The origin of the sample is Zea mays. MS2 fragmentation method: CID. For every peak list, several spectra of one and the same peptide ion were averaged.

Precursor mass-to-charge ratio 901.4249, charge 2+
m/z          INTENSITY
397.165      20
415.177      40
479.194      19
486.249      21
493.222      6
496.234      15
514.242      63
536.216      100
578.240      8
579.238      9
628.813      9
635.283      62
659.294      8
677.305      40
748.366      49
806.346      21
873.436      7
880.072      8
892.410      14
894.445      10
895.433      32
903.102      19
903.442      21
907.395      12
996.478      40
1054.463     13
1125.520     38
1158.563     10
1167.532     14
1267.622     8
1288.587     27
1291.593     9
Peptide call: EVADVYETFLVGSC[Carbamidomethyl]GR
Confidence: 99%
Calculated monoisotopic mass: 1800.8352 Da
Explained intensity: 85%
Bonds covered: 9 of 15
Order taken from the database: E1-D4, S13-R16
Fragment ions:
397.165,b4-H2O
415.177,b4
479.194,y4
486.249,a5
493.222,int. VYET
496.234,b5-H2O
514.242,b5
536.216,y5
635.283,y6
659.294,b6-H2O
677.305,b6
748.366,y7
806.346,b7
892.410,parent-H2O²⁺
895.433,y8
907.395,b8
996.478,y9
1054.463,b9
1125.520,y10
1167.532,b10
1288.587,y11